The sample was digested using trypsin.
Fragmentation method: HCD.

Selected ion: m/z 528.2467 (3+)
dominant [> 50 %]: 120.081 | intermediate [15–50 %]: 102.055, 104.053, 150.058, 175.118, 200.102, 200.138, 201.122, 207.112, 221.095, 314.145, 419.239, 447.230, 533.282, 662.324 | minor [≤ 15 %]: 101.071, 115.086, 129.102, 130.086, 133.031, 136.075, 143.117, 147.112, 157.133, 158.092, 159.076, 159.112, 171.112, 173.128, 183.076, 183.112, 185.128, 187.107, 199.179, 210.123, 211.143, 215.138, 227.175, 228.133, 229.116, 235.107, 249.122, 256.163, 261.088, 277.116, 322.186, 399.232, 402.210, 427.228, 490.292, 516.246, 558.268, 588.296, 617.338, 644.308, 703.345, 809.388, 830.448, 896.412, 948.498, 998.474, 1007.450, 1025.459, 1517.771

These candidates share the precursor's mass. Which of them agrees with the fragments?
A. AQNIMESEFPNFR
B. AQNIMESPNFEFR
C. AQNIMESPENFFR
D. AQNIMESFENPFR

The answer is AQNIMESFENPFR, option D.

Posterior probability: 99%
Identified fragments:
175.118 → y1
322.186 → y2
419.239 → y3
210.123 → y3++
533.282 → y4
662.324 → y5
809.388 → y6
1025.459 → y8
200.102 → b2
314.145 → b3
427.228 → b4
558.268 → b5
158.092 → y1-NH3
402.210 → y3-NH3
644.308 → y5-H2O
1007.450 → y8-H2O
183.076 → b2-NH3
399.232 → a4
200.138 → internal NI-CO
207.112 → internal SF-CO
228.133 → internal NI
235.107 → internal SF
249.122 → internal FE-CO
261.088 → internal ME
277.116 → internal FE
101.071 → immonium Q
102.055 → immonium E
104.053 → immonium M
120.081 → immonium F